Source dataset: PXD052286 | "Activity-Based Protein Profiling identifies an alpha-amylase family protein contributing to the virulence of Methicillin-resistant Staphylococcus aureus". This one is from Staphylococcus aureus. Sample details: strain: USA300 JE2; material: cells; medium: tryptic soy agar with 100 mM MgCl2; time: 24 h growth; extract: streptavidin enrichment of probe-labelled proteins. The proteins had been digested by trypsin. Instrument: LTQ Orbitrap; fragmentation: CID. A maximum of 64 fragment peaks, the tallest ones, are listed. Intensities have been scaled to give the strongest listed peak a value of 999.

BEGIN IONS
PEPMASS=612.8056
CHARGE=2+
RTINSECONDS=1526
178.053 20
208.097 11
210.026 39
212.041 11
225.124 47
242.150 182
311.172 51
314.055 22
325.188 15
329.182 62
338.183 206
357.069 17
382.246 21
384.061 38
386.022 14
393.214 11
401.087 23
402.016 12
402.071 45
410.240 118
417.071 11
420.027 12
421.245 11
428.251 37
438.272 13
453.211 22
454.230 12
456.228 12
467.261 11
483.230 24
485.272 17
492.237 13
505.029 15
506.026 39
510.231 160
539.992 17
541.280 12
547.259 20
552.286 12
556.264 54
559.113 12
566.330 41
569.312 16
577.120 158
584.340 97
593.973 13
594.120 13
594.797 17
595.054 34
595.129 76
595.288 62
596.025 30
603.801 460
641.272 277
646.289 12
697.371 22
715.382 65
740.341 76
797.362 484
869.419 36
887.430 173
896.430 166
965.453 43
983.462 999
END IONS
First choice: IQSVGVMGDYR (confident)
Modified residues: none | Bond coverage: 9 of 10 | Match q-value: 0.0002 | From protein: GMP synthase [glutamine-hydrolyzing] (guaA, P64296) | Peptide ends: one end was not made by the enzyme
Matched peaks: 338.18 [y2] | 453.21 [y3] | 510.23 [y4] | 641.27 [y5] | 740.34 [y6] | 797.36 [y7] | 896.43 [y8] | 983.46 [y9] | 492.24 [y9++] | 556.26 [y10++] | 242.15 [b2] | 329.18 [b3] | 428.25 [b4] | 485.27 [b5] | 584.34 [b6] | 715.38 [b7] | 887.43 [b9] | 965.45 [y9-H2O] | 483.23 [y9-H2O++] | 547.26 [y10-H2O++] | 225.12 [b2-NH3] | 311.17 [b3-H2O] | 410.24 [b4-H2O] | 467.26 [b5-H2O] | 566.33 [b6-H2O] | 697.37 [b7-H2O] | 869.42 [b9-H2O] | 603.80 [precursor-H2O++]